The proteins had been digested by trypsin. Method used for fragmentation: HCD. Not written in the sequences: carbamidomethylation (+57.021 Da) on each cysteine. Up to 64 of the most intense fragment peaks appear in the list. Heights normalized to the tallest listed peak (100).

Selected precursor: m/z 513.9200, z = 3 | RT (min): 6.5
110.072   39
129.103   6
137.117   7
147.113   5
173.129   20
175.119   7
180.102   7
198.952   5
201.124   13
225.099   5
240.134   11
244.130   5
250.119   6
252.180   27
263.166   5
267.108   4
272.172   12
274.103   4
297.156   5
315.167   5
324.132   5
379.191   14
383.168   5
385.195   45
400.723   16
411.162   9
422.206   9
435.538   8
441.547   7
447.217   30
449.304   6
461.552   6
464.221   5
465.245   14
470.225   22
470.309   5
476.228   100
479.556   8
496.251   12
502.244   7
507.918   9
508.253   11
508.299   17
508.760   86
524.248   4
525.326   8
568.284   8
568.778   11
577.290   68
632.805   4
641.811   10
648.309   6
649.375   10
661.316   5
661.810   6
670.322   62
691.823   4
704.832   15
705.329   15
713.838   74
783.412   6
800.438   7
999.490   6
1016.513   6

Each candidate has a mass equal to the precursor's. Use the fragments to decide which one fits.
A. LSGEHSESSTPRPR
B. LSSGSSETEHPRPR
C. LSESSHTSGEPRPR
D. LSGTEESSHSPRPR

LSGEHSESSTPRPR, choice A.

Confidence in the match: 99%
Identified fragments:
mz,ion
175.119,y1
272.172,y2
525.326,y4
263.166,y4 2+
800.438,y7
400.723,y7 2+
465.245,y8 2+
1016.513,y9
508.760,y9 2+
577.290,y10 2+
641.811,y11 2+
670.322,y12 2+
447.217,y12 3+
713.838,y13 2+
476.228,y13 3+
201.124,b2
524.248,b5
508.299,y4-NH3
783.412,y7-NH3
999.490,y9-NH3
568.284,y10-H2O 2+
568.778,y10-NH3 2+
632.805,y11-H2O 2+
661.316,y12-H2O 2+
661.810,y12-NH3 2+
704.832,y13-H2O 2+
705.329,y13-NH3 2+
240.134,b3-H2O
173.129,a2
496.251,a5
507.918,precursor-H2O 3+
225.099,HS internal
267.108,EH internal
274.103,SGE internal
324.132,GEH internal
411.162,SGEH internal
110.072,imm(H)
508.253,precursor-H2O 3+ isotope